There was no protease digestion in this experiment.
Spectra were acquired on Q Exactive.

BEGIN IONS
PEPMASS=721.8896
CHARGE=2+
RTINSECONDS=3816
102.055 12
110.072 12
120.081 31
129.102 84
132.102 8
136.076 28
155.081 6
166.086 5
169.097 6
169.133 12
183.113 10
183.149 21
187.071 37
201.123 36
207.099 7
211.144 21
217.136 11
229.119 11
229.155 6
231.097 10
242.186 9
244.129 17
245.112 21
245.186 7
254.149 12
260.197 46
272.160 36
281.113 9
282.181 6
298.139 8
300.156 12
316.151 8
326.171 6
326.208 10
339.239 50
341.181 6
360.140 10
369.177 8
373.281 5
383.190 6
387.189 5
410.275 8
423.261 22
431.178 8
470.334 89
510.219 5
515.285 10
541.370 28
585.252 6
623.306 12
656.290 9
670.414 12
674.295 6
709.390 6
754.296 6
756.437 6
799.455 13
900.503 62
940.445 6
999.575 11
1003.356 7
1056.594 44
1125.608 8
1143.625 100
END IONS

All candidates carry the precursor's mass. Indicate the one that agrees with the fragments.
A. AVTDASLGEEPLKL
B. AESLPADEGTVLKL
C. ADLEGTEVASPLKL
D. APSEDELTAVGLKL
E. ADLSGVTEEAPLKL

Candidate E: ADLSGVTEEAPLKL.

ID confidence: very strong
What each peak is:
imm(E) 102.055
y1 132.102
int. AP 169.097
int. LS-H2O 183.113
int. PL-CO 183.149
b2 187.071
int. LS 201.123
int. PL 211.144
int. DL 229.119
int. TE 231.097
y2-H2O 242.186
int. SGV 244.129
y2 260.197
a3 272.160
int. APL 282.181
int. EAP 298.139
b3 300.156
int. DLS 316.151
int. PLK 339.239
int. TEE 360.140
b4-H2O 369.177
y3 373.281
b4 387.189
int. APLK 410.275
int. TEEA 431.178
y4 470.334
y5 541.370
y6 670.414
y7 799.455
y8 900.503
y9 999.575
y10 1056.594
y11-H2O 1125.608
y11 1143.625